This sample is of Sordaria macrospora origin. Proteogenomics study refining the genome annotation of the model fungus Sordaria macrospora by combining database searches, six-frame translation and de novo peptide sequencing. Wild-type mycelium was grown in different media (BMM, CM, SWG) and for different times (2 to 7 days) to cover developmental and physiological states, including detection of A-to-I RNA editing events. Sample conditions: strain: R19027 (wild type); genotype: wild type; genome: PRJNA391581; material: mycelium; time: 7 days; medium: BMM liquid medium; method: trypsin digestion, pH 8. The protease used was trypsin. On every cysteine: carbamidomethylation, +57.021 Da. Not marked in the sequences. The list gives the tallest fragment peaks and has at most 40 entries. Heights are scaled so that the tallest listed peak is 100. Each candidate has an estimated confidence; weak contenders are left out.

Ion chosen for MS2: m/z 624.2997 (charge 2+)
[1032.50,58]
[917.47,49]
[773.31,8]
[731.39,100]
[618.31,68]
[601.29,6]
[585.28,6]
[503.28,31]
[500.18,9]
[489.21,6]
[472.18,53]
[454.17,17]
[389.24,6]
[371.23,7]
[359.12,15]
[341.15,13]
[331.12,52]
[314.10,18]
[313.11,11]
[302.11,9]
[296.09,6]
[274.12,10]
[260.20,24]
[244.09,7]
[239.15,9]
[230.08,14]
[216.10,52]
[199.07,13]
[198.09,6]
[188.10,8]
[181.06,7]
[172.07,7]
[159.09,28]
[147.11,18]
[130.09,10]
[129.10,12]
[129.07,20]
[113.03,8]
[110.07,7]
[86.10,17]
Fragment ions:
147.11,y1
260.20,y2
389.24,y3
503.28,y4
618.31,y5
731.39,y6
917.47,y7
1032.50,y8
216.10,b2
331.12,b3
129.10,y1-H2O
130.09,y1-NH3
371.23,y3-H2O
198.09,b2-H2O
199.07,b2-NH3
313.11,b3-H2O
314.10,b3-NH3
500.18,b4-NH3
188.10,a2
230.08,internal-ND
244.09,internal-NE
274.12,internal-DW-CO
302.11,internal-DW
359.12,internal-DNE
86.10,imm L/I
159.09,imm W
Interpretation: TNDWLDNELK
Assignment confidence: 99%
Modifications: none
Elemental formula: C54H82N14O20
Calculated mass: 1246.5830 Da
Precursor mass error: +1.5 ppm
Bonds covered: 8 of 9
Protein: Nucleoprotein TPR/MLP1 domain-containing protein (SMACR_00642, A0A8S8ZY40)
Position in protein: 195-204
Species: Sordaria macrospora
Order taken from the database: T1-N2